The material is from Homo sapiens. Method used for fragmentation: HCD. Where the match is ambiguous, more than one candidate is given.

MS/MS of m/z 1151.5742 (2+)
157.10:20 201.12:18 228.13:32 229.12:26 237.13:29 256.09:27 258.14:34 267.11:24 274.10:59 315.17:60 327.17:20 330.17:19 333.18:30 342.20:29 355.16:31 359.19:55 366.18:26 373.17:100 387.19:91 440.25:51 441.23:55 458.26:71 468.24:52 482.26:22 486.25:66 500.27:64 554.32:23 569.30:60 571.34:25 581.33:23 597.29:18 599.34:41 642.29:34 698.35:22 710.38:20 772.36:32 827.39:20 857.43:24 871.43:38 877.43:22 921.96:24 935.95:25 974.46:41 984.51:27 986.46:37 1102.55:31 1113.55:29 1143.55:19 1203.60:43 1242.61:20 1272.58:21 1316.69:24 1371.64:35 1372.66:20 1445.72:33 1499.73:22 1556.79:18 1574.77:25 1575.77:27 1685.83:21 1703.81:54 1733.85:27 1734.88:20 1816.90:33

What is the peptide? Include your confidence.
VGTDLLEEEITKFEEHVQSV - very strong, 98%

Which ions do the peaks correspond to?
{"157.10": "b(2)", "201.12": "internal DL-CO", "228.13": "internal VQ", "229.12": "internal DL", "237.13": "internal HV", "256.09": "internal GTD-H2O", "258.14": "b(3)", "267.11": "internal EH", "274.10": "internal GTD", "315.17": "y(3)-H2O", "330.17": "internal TDL", "333.18": "y(3)", "342.20": "internal DLL", "355.16": "b(4)-H2O", "366.18": "internal EHV", "373.17": "b(4)", "387.19": "internal GTDL", "458.26": "a(5)", "468.24": "b(5)-H2O", "486.25": "b(5)", "569.30": "y(5)", "571.34": "a(6)", "581.33": "b(6)-H2O", "599.34": "b(6)", "698.35": "y(6)", "710.38": "b(7)-H2O", "827.39": "y(7)", "857.43": "b(8)", "935.95": "b(16)++", "974.46": "y(8)", "986.46": "b(9)", "1102.55": "y(9)", "1203.60": "y(10)", "1316.69": "y(11)", "1445.72": "y(12)", "1574.77": "y(13)", "1575.77": "y(13) 13C", "1703.81": "y(14)", "1733.85": "b(15)", "1816.90": "y(15)"}

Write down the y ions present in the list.
y3, y5, y6, y7, y8, y9, y10, y11, y12, y13, y14 and y15.

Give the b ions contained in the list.
b2, b3, b4, b5, b6, b8, b9, b15 and b16.

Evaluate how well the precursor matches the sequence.
The theoretical m/z is 1151.5761, which gives an error of -1.6 ppm.